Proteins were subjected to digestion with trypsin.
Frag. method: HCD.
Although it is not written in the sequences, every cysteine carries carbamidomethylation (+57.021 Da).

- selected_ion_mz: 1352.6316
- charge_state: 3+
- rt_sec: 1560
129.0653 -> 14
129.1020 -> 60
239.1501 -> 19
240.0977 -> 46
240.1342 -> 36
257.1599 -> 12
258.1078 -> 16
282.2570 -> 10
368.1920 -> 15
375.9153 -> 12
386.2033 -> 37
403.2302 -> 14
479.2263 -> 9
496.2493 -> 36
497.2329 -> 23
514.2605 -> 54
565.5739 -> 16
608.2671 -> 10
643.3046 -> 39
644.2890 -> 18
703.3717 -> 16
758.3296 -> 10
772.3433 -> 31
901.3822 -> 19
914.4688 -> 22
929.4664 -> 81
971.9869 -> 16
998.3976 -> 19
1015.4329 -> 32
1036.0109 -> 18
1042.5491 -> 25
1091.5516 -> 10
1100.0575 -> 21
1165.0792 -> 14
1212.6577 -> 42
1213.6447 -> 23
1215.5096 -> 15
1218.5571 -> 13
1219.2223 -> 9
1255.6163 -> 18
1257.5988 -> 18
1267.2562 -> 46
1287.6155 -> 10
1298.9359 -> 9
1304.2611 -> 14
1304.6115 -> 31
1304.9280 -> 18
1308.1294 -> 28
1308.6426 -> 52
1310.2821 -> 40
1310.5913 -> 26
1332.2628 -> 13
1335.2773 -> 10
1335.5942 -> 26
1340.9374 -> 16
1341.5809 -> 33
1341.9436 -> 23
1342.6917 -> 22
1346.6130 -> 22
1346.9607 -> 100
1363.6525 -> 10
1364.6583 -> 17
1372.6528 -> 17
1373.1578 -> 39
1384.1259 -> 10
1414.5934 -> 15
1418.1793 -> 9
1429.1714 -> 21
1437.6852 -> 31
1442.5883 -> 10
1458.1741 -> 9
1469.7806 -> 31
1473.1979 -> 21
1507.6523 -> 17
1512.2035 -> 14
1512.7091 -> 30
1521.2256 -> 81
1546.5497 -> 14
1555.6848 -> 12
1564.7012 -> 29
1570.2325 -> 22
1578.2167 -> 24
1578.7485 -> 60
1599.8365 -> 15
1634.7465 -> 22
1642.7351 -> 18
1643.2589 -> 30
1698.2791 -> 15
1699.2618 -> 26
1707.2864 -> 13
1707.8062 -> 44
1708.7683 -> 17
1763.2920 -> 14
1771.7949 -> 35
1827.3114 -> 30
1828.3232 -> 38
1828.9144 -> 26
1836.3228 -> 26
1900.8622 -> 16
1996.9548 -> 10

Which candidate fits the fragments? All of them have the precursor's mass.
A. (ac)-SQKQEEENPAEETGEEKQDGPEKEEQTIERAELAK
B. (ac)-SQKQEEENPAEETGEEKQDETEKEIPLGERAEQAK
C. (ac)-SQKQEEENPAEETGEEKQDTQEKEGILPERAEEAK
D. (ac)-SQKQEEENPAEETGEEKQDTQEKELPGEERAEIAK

(ac)-SQKQEEENPAEETGEEKQDTQEKEGILPERAEEAK, candidate C. Matched b and y ions stand at 18 for A, 17 for B, 23 for C and 20 for D.

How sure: almost certain, 99%
Assignments: y6+ (703.3717); y8+ (929.4664); y9+ (1042.5491); y11+ (1212.6577); y13+ (1469.7806); y16++ (914.4688); y17++ (971.9869); y18++ (1036.0109); y19++ (1100.0575); y22++ (1257.5988); y23++ (1308.1294); y24++ (1372.6528); y27++ (1521.2256); y28++ (1578.2167); y30++ (1707.2864); y31++ (1771.7949); b2+ (258.1078); b3+ (386.2033); b4+ (514.2605); b5+ (643.3046); b6+ (772.3433); b7+ (901.3822); b8+ (1015.4329); b26++ (1507.6523); y1-H2O+ (129.1020); y19-NH3++ (1091.5516); y24-H2O++ (1363.6525); y27-H2O++ (1512.2035); y27-NH3++ (1512.7091); y30-H2O++ (1698.2791); y31-NH3++ (1763.2920); y32-NH3++ (1827.3114); b2-H2O+ (240.0977); b3-H2O+ (368.1920); b4-H2O+ (496.2493); b4-NH3+ (497.2329); b8-NH3+ (998.3976); b25-NH3++ (1442.5883); b27-NH3++ (1555.6848); prec-H2O+++ (1346.6130); prec-NH3+++ (1346.9607); internal-QK (257.1599); y24++ M+1 (1373.1578)